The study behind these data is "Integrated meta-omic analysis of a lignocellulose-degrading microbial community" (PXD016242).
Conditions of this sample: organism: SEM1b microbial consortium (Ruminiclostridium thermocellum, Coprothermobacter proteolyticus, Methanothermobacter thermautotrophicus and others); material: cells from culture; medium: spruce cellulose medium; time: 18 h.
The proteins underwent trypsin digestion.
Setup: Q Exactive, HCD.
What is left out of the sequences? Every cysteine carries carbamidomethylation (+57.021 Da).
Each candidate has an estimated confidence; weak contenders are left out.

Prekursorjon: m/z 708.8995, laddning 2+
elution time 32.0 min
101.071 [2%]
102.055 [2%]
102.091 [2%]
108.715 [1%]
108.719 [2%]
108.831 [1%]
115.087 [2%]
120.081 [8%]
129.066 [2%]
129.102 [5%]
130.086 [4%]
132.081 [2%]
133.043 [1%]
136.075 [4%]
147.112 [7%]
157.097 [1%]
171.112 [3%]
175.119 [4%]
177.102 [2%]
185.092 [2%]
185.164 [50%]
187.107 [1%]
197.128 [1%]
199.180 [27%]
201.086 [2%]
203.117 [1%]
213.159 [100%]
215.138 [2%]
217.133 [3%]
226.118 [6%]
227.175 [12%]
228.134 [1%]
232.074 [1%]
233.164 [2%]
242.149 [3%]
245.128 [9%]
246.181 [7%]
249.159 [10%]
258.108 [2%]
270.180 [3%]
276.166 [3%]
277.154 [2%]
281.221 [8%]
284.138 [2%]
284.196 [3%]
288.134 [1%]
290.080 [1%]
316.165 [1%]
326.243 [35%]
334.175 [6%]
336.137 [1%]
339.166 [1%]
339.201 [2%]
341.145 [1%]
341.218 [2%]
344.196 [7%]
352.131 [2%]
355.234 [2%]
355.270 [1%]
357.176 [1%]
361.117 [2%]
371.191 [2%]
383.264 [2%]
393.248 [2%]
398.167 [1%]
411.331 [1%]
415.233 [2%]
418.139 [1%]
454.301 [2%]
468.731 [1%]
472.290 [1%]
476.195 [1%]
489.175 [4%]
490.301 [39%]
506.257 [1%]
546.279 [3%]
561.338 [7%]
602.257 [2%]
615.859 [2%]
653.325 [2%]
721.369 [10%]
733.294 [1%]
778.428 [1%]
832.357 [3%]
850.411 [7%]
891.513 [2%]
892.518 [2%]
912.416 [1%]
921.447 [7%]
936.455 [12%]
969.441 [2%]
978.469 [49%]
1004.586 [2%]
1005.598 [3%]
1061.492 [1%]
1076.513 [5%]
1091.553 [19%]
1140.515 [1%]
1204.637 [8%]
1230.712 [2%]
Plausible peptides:
* VLLIGAECAPFVK	0.99
Intensity explained: 76%; Cleavages seen: 11 of 12; Order not fixed by the main ion series: V1-L2
Peak assignments: 101.071 internal-GA-CO, 102.055 imm. E, 120.081 imm. F, 129.066 internal-GA, 129.102 y1-H2O+, 130.086 y1-NH3+, 133.043 imm. C(cam), 147.112 y1+, 171.112 internal-IG, 185.164 a2+, 199.180 internal-LL-CO, 201.086 internal-AE, 213.159 b2+, 217.133 internal-PF-CO, 227.175 internal-LL, 232.074 internal-CA, 242.149 internal-IGA, 245.128 internal-PF, 246.181 y2+, 258.108 internal-GAE, 284.196 internal-LIG, 290.080 internal-EC, 316.165 internal-APF, 326.243 b3+, 344.196 internal-PFV, 355.234 internal-LIGA, 361.117 internal-AEC, 371.191 internal-IGAE, 393.248 y3+, 415.233 internal-APFV, 418.139 internal-GAEC, 472.290 y4-H2O+, 476.195 internal-CAPF, 490.301 y4+, 546.279 y10++, 561.338 y5+, 721.369 y6+, 850.411 y7+, 921.447 y8+, 978.469 y9+, 1091.553 y10+, 1204.637 y11+
Likely interfering peptide: MFGM[+15.9949]PWFTETR (2+), giving 175.119 y1+, 276.166 y2+, 336.137 b3+, 506.257 y4+, 653.325 y5+, 936.455 y7+, 1140.515 y9+